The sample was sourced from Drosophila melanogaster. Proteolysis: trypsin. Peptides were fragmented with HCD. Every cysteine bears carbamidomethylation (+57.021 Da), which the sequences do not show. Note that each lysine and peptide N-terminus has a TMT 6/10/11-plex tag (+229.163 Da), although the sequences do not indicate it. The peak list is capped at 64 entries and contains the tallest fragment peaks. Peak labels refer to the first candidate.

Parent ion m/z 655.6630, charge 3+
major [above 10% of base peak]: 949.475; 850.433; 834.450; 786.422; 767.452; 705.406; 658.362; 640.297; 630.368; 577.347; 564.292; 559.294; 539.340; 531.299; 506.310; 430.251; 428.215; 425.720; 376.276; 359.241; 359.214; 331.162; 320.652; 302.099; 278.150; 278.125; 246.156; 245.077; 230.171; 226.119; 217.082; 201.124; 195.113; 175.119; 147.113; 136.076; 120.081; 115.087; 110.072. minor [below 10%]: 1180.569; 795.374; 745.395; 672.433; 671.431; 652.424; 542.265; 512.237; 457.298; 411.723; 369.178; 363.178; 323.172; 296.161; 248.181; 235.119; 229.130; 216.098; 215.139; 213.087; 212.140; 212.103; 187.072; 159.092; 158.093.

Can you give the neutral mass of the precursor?
A neutral mass of 1963.967 Da follows from (m/z − 1.00728) × 3.

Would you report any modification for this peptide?
No reportable modification.

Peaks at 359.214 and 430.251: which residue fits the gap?
Subtraction gives 71.037, which matches the residue mass of alanine (A) (71.037).

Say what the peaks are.
- b3, 559.294
- imm(F), 120.081
- b4, 658.362
- y1, 175.119
- intact tag, 230.171
- a3, 531.299
- b2, 430.251
- y5, 577.347
- internal AEVQ, 428.215
- b5, 786.422
- y8, 949.475
- internal ED-CO, 217.082
- y4, 506.310
- internal ED, 245.077
- b1, 359.214
- y6, 705.406
- y2, 246.156
- a4, 630.368
- y7, 834.450
- y3, 359.241
- y14-NH3^2+, 795.374
- y2-NH3, 229.130
- y1-NH3, 158.093

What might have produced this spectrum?
EAEVQTEDEQAFLAR
Confidence: 99%
Other contenders: none

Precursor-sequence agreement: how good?
By calculation the m/z is 655.6636, which means an error of -0.9 ppm.

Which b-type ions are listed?
b1, b2, b3, b4 and b5.

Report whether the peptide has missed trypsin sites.
There are none.